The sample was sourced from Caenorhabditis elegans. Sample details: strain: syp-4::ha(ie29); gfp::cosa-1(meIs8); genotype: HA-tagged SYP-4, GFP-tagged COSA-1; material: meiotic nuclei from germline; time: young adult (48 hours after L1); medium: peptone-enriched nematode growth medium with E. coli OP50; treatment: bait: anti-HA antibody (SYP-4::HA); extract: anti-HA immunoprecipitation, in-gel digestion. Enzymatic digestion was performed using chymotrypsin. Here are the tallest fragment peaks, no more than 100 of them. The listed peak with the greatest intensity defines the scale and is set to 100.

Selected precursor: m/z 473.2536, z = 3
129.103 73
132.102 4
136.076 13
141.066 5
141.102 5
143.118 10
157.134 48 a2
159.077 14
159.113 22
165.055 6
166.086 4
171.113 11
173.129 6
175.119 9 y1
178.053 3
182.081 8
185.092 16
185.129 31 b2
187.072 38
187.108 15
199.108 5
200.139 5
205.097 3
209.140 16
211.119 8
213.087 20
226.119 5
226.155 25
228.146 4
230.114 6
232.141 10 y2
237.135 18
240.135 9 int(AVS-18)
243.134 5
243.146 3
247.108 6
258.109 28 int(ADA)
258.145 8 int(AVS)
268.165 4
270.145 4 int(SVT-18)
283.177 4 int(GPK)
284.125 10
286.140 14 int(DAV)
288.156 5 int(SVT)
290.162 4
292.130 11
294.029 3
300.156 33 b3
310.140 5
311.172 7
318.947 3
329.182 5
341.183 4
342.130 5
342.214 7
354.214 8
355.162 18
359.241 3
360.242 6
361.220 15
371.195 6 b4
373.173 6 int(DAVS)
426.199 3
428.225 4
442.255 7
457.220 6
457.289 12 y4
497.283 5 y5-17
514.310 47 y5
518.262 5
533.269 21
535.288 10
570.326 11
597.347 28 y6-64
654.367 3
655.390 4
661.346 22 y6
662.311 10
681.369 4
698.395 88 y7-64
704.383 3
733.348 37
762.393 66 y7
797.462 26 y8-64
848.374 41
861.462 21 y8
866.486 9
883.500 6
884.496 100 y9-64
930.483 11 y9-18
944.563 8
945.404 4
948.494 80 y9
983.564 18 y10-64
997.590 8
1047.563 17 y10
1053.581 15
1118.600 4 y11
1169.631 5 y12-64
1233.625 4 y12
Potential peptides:
1. LADAVSVTM(ox)GPKGR | firm
Chemical formula: C59H104N18O20S
Calculated monoisotopic mass: 1416.7395 Da
Precursor error: -0.4 ppm
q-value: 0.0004
From protein: Chaperonin homolog Hsp-60, mitochondrial (hsp-60, P50140)
Order taken from the database: L1-A2, P11-K12